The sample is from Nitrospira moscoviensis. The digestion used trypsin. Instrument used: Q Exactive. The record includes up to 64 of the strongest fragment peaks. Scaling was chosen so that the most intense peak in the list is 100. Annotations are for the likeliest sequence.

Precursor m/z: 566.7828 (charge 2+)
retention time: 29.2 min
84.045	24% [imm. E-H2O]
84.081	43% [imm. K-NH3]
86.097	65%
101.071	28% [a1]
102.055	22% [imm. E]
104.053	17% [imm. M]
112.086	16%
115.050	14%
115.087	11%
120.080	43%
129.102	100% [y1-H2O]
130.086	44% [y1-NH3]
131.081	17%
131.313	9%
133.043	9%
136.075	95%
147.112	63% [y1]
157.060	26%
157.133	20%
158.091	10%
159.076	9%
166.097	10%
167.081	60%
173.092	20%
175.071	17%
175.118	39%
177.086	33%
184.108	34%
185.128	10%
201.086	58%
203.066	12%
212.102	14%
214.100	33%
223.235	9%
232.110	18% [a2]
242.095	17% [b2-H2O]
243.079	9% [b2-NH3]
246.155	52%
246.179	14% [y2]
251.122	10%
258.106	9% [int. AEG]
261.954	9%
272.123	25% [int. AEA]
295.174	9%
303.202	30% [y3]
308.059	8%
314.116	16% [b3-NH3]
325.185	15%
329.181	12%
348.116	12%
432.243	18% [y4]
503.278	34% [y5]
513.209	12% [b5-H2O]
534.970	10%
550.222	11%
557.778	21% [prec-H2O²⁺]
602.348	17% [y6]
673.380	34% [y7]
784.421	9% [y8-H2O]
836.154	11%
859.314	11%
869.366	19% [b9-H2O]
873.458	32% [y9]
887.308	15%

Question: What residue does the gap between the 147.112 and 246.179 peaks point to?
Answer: The interval measures 99.067 and matches valine (V), residue mass 99.068.

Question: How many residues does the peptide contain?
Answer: Residues: 11.

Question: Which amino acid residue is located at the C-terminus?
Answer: The residue is lysine (K).

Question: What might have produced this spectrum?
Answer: QMAEAVAEGVK
Match probability: 99%
Next best: none found

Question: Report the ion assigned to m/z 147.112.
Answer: The annotation at m/z 147.112 is y1, which stands for the last residue (K), charge 1+.